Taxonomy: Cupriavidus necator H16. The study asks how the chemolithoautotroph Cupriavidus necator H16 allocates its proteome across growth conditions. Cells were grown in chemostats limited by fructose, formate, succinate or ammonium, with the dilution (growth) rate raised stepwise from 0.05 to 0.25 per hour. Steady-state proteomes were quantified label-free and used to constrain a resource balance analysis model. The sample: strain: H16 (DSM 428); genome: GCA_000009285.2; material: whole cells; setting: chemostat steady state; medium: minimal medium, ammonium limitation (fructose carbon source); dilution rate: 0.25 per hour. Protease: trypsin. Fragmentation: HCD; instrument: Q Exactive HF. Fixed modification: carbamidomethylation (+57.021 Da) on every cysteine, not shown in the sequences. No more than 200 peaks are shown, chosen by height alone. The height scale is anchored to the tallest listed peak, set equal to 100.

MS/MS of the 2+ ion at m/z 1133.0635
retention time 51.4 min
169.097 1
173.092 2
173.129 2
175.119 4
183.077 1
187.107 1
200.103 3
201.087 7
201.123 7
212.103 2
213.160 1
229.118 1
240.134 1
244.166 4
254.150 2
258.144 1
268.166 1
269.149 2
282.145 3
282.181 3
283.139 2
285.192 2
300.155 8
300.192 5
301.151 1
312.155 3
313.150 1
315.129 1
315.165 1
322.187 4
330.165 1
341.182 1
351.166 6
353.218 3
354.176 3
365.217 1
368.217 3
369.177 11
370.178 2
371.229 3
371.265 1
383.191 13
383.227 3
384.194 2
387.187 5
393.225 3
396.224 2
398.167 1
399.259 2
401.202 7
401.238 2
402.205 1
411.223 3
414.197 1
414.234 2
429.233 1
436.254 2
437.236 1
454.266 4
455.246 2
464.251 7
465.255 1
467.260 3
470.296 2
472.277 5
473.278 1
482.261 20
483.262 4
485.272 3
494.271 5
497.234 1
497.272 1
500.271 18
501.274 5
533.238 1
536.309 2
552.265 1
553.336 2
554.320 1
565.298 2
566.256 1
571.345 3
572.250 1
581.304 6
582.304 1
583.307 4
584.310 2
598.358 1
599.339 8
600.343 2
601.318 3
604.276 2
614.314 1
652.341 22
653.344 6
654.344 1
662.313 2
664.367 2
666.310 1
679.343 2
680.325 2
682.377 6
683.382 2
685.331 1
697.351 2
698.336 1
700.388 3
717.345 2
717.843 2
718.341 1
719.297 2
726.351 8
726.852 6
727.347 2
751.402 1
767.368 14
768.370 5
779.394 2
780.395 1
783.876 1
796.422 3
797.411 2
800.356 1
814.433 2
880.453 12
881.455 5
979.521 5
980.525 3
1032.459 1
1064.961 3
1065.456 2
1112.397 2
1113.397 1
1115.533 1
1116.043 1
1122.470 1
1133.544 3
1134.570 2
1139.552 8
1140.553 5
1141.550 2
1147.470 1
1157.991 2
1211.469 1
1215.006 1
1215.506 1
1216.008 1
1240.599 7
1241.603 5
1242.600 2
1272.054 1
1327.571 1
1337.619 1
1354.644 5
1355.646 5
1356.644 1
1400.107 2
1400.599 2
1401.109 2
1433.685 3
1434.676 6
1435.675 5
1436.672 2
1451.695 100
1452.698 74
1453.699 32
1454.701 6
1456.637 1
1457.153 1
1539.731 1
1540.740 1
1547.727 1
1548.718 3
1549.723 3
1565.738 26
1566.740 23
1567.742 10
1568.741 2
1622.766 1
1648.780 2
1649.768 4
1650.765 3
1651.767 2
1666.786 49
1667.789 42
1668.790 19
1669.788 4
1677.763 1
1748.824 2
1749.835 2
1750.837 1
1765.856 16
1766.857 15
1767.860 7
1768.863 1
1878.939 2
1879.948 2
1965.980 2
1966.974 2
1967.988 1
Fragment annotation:
mz,ion
175.12,y1 +R
322.19,y2 +F
393.23,y3 +A
494.27,y4 +T
581.30,y5 +S
652.34,y6 +A
767.37,y7 +D
880.45,y8 +I
979.52,y9 +V
1139.55,y10 +C
1240.60,y11 +T
1354.64,y12 +N
1451.70,y13 +P
726.35,y13²⁺
1565.74,y14 +N
1666.79,y15 +T
1765.86,y16 +V
1878.94,y17 +L
1965.98,y18 +S
201.09,b2 +EA
300.16,b3 +V
387.19,b4 +S
500.27,b5 +L
599.34,b6 +V
700.39,b7 +T
814.43,b8 +N
1337.62,y12-NH3
1433.69,y13-H2O
1434.68,y13-NH3
717.35,y13-H2O²⁺
717.84,y13-NH3²⁺
1547.73,y14-H2O
1548.72,y14-NH3
1648.78,y15-H2O
1649.77,y15-NH3
1748.82,y16-NH3
183.08,b2-H2O
282.15,b3-H2O
369.18,b4-H2O
482.26,b5-H2O
682.38,b7-H2O
796.42,b8-H2O
797.41,b8-NH3
173.09,a2
472.28,a5
571.35,a6
169.10,VS-H2O internal
173.13,SL-CO internal
187.11,VS internal
201.12,SL internal
212.10,NP internal
213.16,LV internal
229.12,ID internal
240.13,AVS-H2O internal
258.14,AVS internal
282.18,VSL-H2O internal
300.19,VSL internal
313.15,TNP internal
315.17,VTN internal
371.23,AVSL internal
399.26,VSLV internal
401.24,SLVT internal
572.25,PNTCV internal
685.33,PNTCVI internal
370.18,b4-H2O isotope
473.28,a5 isotope
483.26,b5-H2O isotope
501.27,b5 isotope
582.30,y5 isotope
600.34,b6 isotope
653.34,y6 isotope
654.34,y6 2nd isotope
683.38,b7-H2O isotope
718.34,y13-NH3²⁺ isotope
726.85,y13²⁺ isotope
768.37,y7 isotope
881.46,y8 isotope
980.53,y9 isotope
1140.55,y10 isotope
1141.55,y10 2nd isotope
1241.60,y11 isotope
1242.60,y11 2nd isotope
1355.65,y12 isotope
1356.64,y12 2nd isotope
1435.68,y13-NH3 isotope
1436.67,y13-NH3 2nd isotope
1452.70,y13 isotope
1453.70,y13 2nd isotope
1454.70,y13 3rd isotope
1549.72,y14-NH3 isotope
1566.74,y14 isotope
1567.74,y14 2nd isotope
1568.74,y14 3rd isotope
1650.77,y15-NH3 isotope
1651.77,y15-NH3 2nd isotope
1667.79,y15 isotope
1668.79,y15 2nd isotope
1669.79,y15 3rd isotope
1749.84,y16-NH3 isotope
1750.84,y16-NH3 2nd isotope
1766.86,y16 isotope
1767.86,y16 2nd isotope
1768.86,y16 3rd isotope
1879.95,y17 isotope
1966.97,y18 isotope
1967.99,y18 2nd isotope
Matches:
1) EAVSLVTNPNTCVIDASTAFR, probability 0.99
Formula: C96H157N27O34S
Theoretical neutral mass: 2264.1107 Da
Mass error: +0.8 ppm
Explained intensity: 81%
Cleavages seen: 19 of 20
Protein match: N-acetyl-gamma-glutamyl-phosphate reductase (argC1, Q0KF49)
Order not shown by the fragments: E1-A2